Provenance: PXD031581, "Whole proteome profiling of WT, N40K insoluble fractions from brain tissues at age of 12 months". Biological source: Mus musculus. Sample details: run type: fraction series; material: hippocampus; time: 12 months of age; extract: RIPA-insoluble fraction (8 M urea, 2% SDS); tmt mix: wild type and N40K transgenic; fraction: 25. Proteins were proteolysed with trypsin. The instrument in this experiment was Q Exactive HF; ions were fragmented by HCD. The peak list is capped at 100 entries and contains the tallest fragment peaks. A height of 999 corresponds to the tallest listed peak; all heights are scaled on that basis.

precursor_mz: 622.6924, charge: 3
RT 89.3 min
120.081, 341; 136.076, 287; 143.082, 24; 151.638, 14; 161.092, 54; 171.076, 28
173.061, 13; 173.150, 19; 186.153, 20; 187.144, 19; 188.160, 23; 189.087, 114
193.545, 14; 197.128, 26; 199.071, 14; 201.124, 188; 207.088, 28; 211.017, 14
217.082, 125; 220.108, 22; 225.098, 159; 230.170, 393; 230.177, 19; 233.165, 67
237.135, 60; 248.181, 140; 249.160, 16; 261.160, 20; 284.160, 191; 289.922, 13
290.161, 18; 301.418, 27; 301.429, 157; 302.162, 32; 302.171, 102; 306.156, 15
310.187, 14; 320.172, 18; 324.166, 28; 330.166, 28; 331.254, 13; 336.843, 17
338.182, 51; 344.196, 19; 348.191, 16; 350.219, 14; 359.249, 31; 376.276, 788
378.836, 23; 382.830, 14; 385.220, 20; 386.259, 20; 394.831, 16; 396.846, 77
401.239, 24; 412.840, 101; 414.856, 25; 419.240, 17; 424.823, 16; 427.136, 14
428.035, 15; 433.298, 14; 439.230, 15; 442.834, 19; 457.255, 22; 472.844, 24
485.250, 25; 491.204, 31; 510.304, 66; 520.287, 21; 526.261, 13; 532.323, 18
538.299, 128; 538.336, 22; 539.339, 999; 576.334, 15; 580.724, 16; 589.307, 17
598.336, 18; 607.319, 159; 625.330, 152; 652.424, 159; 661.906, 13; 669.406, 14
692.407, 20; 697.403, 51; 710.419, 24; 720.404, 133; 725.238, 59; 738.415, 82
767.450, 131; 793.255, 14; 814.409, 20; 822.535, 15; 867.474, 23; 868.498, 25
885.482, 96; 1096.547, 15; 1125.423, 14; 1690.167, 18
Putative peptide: STLVHSLFLTDLYK[+229.1629] (near certain)
Precursor error: +2.8 ppm; Intensity explained: 78%; Bond coverage: 12 of 13; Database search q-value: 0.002; Observed mass: 1865.055 Da
What each peak is: imm. F at 120.081 | imm. Y at 136.076 | a(2)+ at 161.092 | b(2)-H2O+ at 171.076 | b(2)+ at 189.087 | internal-TD-H2O at 199.071 | internal-SL at 201.124 | internal-HS-H2O at 207.088 | internal-TD at 217.082 | internal-HS at 225.098 | whole tag at 230.170 | internal-LF-CO at 233.165 | internal-VH at 237.135 | internal-LF at 261.160 | b(3)-H2O+ at 284.160 | b(3)+ at 302.171 | internal-VHS-H2O at 306.156 | internal-HSL-H2O at 320.172 | internal-VHS at 324.166 | internal-LTD at 330.166 | internal-HSL at 338.182 | internal-SLF at 348.191 | internal-LVH at 350.219 | y(1)-NH3+ at 359.249 | y(1)+ at 376.276 | b(4)+ at 401.239 | internal-HSLF at 485.250 | a(5)+ at 510.304 | b(5)-H2O+ at 520.287 | b(5)+ at 538.299 | y(2)+ at 539.339 | b(6)-H2O+ at 607.319 | b(6)+ at 625.330 | y(3)+ at 652.424 | a(7)+ at 710.419 | b(7)-H2O+ at 720.404 | b(7)+ at 738.415 | y(4)+ at 767.450 | b(8)-H2O+ at 867.474 | y(5)+ at 868.498 | b(8)+ at 885.482